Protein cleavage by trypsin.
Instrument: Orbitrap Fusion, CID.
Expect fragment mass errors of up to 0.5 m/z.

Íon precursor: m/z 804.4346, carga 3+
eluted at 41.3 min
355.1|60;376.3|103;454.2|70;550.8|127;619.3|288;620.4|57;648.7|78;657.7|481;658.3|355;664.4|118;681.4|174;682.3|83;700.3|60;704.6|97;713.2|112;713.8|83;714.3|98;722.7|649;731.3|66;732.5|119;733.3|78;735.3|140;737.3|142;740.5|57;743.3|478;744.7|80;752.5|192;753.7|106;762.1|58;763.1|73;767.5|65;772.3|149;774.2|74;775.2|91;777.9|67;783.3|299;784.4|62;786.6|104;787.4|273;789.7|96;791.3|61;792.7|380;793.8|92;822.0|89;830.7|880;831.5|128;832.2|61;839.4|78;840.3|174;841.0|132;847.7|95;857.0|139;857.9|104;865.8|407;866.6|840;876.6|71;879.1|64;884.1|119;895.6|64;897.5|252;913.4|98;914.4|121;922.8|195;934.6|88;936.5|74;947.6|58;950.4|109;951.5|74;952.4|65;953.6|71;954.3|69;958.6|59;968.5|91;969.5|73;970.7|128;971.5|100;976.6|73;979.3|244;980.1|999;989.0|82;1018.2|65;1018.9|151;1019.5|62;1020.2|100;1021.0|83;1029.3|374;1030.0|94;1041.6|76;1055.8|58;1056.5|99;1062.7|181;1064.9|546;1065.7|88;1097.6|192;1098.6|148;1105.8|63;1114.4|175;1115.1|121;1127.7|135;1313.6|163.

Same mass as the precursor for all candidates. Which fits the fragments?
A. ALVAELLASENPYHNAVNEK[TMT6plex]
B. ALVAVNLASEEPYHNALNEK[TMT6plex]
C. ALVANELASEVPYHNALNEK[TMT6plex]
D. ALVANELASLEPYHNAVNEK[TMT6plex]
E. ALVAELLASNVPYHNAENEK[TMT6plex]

Choice B, ALVAVNLASEEPYHNALNEK[TMT6plex]. Per candidate, the matched b and y ions number 11 for A, 23 for B, 13 for C, 11 for D and 10 for E.

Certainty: 0.99
Peak labels:
ion	m/z
y12++	830.7
y10++	722.7
y17++	1064.9
y9++	657.7
y18+++	743.3
y13++	865.8
y16++	1029.3
y3	619.3
y15++	979.3
y14++	922.8
b11	1097.6
b8	752.5
y18++	1114.4
b16++	840.3
b7	681.4
b11 isotope	1098.6
y4	732.5
b7-NH3	664.4
b8 isotope	753.7
y1	376.3
b10	968.5
b7 isotope	682.3
b9	839.4
b5	454.2
b4	355.1
y3 isotope	620.4